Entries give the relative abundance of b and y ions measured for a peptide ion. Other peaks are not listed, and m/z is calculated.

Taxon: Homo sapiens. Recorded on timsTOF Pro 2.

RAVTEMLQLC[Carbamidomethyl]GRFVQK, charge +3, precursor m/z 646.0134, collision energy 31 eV
275.171 [84] y2
428.262 [52] b4
465.247 [95] b8++
557.304 [50] b5
568.306 [46] y9++
601.805 [81] b10++
630.315 [81] b11++
688.345 [49] b6
690.368 [41] y11++
708.366 [79] b12++
734.431 [47] y6
801.429 [37] b7
831.434 [100] b14++
894.461 [61] y7
895.464 [44] b15++
929.487 [28] b8
1007.545 [31] y8
1135.604 [39] y9

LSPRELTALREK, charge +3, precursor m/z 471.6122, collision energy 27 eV
273.174 [16] y4++
276.155 [13] y2
432.257 [16] y3
545.341 [22] y4
558.330 [38] y9++
569.341 [19] b10++
583.320 [16] b5
606.857 [100] y10++
616.378 [12] y5
650.373 [51] y11++
696.404 [8] b6
717.425 [11] y6
797.452 [9] b7
830.509 [8] y7
868.489 [32] b8
959.552 [15] y8

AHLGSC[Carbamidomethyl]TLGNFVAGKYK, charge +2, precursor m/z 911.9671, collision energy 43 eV
322.187 [74] b3
438.271 [70] y3
466.241 [66] b5
566.330 [56] y5
626.271 [76] b6
727.319 [56] b7
812.466 [46] y7
897.425 [52] b9
983.531 [43] y9
1096.615 [61] y10
1158.536 [58] b11
1197.663 [90] y11
1328.642 [100] b13
1357.693 [39] y12
1444.725 [16] y13
1513.758 [51] b15
1614.831 [28] y15

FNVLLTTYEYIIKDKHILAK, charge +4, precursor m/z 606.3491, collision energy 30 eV
262.119 [34] b2
291.192 [45] y5++
331.234 [21] y3
361.187 [30] b3
444.318 [40] y4
533.343 [66] y9++
587.355 [4] b5
589.885 [49] y10++
671.416 [41] y11++
688.403 [51] b6
709.472 [30] y6
735.938 [40] y12++
789.451 [15] b7
799.945 [49] b13++
817.469 [49] y13++
824.499 [37] y7
867.993 [27] y14++
918.517 [51] y15++
975.059 [100] y16++
1065.678 [21] y9
1341.825 [24] y11
1470.788 [27] b12

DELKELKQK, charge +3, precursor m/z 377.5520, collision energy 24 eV
258.679 [80] y4++
387.248 [68] y6++
403.266 [59] y3
443.790 [69] y7++
486.256 [11] b4
516.350 [40] y4
615.298 [37] b5
645.393 [100] y5
773.488 [40] y6

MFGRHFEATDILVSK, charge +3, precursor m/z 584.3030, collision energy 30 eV
234.145 [58] y2
279.116 [71] b2
315.152 [72] b5++
333.213 [47] y3
388.687 [73] b6++
446.297 [42] y4
453.208 [98] b7++
488.271 [43] y9++
488.727 [63] b8++
492.239 [37] b4
539.250 [46] b9++
559.381 [98] y5
561.806 [57] y10++
596.764 [100] b10++
629.298 [34] b5
653.306 [60] b11++
674.408 [44] y6
708.386 [53] y12++
709.848 [41] b12++
736.896 [59] y13++
759.382 [11] b13++
775.456 [45] y7
810.431 [74] y14++
846.493 [29] y8
905.409 [30] b7
975.536 [19] y9
976.446 [54] b8
1122.604 [47] y10

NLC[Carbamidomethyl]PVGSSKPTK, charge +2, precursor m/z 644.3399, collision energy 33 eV
345.213 [81] y3
388.165 [91] b3
485.218 [74] b4
584.286 [63] b5
704.394 [21] y7
803.462 [62] y8
900.515 [100] y9
1040.519 [50] b10
1060.546 [49] y10

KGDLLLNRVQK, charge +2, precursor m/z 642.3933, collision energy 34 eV
301.151 [45] b3
414.235 [72] b4
527.319 [30] b5
530.341 [59] y4
640.403 [40] b6
644.384 [100] y5
757.468 [40] y6
870.552 [47] y7
910.547 [40] b8
983.636 [40] y8
1009.615 [39] b9
1098.663 [73] y9
1137.674 [21] b10
1155.684 [38] y10

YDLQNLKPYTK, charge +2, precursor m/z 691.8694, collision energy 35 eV
248.160 [24] y2
279.098 [47] b2
392.182 [16] b3
411.224 [20] y3
508.277 [100] y4
520.240 [33] b4
634.283 [39] b5
636.372 [81] y5
747.367 [25] b6
749.456 [21] y6
863.499 [53] y7
875.462 [30] b7
991.557 [20] y8
1104.641 [11] y9
1135.578 [14] b9
1236.626 [2] b10